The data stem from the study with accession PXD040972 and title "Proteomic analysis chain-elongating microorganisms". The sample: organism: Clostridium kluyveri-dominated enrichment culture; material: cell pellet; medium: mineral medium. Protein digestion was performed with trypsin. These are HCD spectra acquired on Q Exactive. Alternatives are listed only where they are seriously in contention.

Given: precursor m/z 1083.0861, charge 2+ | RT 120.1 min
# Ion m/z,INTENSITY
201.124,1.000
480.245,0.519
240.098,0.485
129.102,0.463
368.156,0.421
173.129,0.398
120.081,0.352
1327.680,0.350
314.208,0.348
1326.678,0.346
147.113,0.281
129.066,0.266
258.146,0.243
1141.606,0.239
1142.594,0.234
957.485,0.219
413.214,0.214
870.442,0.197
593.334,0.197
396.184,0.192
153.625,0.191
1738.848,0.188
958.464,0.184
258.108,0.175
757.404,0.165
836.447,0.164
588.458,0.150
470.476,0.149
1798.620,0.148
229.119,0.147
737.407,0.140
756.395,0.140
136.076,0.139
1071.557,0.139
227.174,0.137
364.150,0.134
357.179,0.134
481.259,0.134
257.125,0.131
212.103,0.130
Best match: TVIIGAGNIGQAISNYIGFEK
Certainty: very high
Mods: none
Molecular formula: C98H157N25O30
Calculated mass: 2164.1528 Da
Precursor error: +2.2 ppm
Intensity explained: 64%
Bond coverage: 11 of 20
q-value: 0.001
Neutral mass: 2164.158 Da
Residues the ladder does not order: T1-V2, G5-I9, G10-Q11, A12-I13, G18-E20
Peaks accounted for: y1 +K = 147.113 | y4 +GFE = 480.245 | y5 +I = 593.334 | y6 +Y = 756.395 | y7 +N = 870.442 | y8 +S = 957.485 | y10 +AI = 1141.606 | y12 +GQ = 1326.678 | y17 = 1738.848 | b2 +TV = 201.124 | b3 +I = 314.208 | y1-H2O = 129.102 | y2-H2O = 258.146 | a2 = 173.129 | int. GA = 129.066 | int. II = 227.174 | int. GQA = 257.125 | int. NIGQ = 413.214 | immonium F = 120.081 | immonium Y = 136.076 | y12 isotope = 1327.680